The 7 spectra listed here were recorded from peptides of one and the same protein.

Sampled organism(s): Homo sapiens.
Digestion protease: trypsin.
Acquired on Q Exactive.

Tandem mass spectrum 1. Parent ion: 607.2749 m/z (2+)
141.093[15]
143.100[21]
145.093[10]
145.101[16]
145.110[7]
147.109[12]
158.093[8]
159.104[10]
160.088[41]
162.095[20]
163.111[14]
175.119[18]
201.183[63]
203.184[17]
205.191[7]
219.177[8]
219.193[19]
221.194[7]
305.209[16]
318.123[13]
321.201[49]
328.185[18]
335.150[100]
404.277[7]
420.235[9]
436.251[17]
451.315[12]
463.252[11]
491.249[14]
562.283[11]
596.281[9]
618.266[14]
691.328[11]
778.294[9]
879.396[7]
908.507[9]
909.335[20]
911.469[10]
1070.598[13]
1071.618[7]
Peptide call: [iTRAQ8plex]-MC[Carbamidomethyl]PADC[Carbamidomethyl]R [good]
Assigned peaks:
  158.093 y1-NH3
  175.119 y1
  305.209 tag ion
  318.123 y2-NH3
  335.150 y2
  436.251 b1
  596.281 b2
  618.266 y5
  778.294 y6
  879.396 b5

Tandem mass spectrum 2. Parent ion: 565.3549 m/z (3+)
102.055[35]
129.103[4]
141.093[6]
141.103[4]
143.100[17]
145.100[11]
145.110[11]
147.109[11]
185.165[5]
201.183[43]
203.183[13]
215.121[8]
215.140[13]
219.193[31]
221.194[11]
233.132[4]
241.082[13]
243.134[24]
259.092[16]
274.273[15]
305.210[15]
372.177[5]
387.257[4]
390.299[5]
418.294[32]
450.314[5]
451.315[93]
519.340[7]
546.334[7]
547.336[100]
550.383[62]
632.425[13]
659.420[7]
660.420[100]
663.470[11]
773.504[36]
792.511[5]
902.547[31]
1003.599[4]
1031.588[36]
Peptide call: [iTRAQ8plex]-LEILEELVK[iTRAQ8plex] [firm]
Assigned peaks:
  102.055 imm. E
  215.140 internal EI-CO
  241.082 internal EE-H2O
  243.134 internal EI
  259.092 internal EE
  305.210 tag ion
  372.177 internal LEE
  390.299 a1
  418.294 b1
  451.315 y1
  519.340 a2
  547.336 b2
  550.383 y2
  632.425 a3
  660.420 b3
  663.470 y3
  773.504 b4
  792.511 y4
  902.547 b5
  1003.599 a6
  1031.588 b6

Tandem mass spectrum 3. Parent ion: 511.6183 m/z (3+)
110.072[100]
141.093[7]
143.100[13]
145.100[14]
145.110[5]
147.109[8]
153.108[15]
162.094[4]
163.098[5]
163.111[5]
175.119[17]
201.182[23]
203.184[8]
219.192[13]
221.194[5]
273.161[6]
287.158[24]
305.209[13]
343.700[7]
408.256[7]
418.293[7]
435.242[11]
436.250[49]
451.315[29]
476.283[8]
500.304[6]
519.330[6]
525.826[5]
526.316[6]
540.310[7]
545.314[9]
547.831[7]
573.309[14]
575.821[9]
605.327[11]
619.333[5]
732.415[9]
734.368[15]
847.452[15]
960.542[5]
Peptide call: [iTRAQ8plex]-MHLLEETTVR [firm]
Assigned peaks:
  110.072 imm. H
  175.119 y1
  287.158 b2²⁺
  343.700 b3²⁺
  408.256 a1
  436.250 b1
  476.283 y4
  545.314 a2
  573.309 b2
  605.327 y5
  734.368 y6
  847.452 y7
  960.542 y8

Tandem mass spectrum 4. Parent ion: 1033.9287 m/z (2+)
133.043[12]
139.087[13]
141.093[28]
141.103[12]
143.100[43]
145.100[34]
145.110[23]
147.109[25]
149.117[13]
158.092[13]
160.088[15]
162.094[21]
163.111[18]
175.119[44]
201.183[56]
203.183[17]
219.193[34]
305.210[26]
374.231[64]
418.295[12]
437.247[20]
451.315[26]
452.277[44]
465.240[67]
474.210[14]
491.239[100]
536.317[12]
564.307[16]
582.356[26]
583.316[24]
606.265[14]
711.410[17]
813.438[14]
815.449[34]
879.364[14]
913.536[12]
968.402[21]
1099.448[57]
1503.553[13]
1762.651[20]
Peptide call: [iTRAQ8plex]-C[Carbamidomethyl]VC[Carbamidomethyl]EDGYSGEDC[Carbamidomethyl]GVR [firm]
Assigned peaks:
  133.043 imm. C(cam)
  158.092 y1-NH3
  175.119 y1
  305.210 tag ion
  437.247 a1
  465.240 b1
  474.210 y4-NH3
  491.239 y4
  536.317 a2
  564.307 b2
  606.265 y5
  879.364 y8
  968.402 b5
  1099.448 y10
  1503.553 y13

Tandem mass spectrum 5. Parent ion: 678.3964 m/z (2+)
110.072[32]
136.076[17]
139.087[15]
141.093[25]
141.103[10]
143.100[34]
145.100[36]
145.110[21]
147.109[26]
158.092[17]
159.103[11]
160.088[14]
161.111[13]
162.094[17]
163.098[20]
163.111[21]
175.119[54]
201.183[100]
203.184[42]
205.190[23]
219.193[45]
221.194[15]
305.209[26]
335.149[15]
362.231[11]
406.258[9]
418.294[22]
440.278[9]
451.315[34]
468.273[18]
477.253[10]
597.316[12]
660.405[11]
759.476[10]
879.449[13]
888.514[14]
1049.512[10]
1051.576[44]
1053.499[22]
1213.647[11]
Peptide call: [iTRAQ8plex]-YEVTVVSVR [firm]
Assigned peaks:
  136.076 imm. Y
  158.092 y1-NH3
  175.119 y1
  440.278 a1
  468.273 b1
  597.316 b2
  660.405 y6
  759.476 y7
  888.514 y8

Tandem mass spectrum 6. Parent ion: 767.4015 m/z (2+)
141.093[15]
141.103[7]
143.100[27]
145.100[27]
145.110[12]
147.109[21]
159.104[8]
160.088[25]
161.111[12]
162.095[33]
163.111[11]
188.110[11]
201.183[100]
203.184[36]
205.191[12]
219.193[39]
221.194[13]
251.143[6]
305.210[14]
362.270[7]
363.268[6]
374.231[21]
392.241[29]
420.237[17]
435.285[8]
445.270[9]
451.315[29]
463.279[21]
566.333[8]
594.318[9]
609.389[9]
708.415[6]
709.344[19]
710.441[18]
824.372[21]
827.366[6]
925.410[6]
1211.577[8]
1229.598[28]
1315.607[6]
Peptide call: [iTRAQ8plex]-SAMDDTGTK[iTRAQ8plex] [firm]
Assigned peaks:
  305.210 tag ion
  392.241 b1
  435.285 a2
  445.270 b2-H2O
  451.315 y1
  463.279 b2
  594.318 b3
  609.389 y3
  709.344 b4
  824.372 b5
  925.410 b6

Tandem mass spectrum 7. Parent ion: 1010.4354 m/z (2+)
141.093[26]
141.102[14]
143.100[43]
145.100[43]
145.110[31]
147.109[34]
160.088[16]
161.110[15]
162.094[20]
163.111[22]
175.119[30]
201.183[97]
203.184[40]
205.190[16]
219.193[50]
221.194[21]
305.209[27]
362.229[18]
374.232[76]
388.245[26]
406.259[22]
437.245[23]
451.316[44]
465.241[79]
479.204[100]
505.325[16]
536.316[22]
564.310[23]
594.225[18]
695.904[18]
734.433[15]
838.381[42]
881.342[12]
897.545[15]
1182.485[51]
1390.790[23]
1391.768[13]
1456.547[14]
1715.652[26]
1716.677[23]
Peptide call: [iTRAQ8plex]-C[Carbamidomethyl]VC[Carbamidomethyl]NPGFTGEDC[Carbamidomethyl]GSR [firm]
Assigned peaks:
  175.119 y1
  305.209 tag ion
  437.245 a1
  465.241 b1
  479.204 y4
  536.316 a2
  564.310 b2
  594.225 y5
  838.381 b4
  881.342 y8
  1182.485 y11
  1456.547 y13

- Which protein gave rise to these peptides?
  Tenascin-X (TNXB, P22105).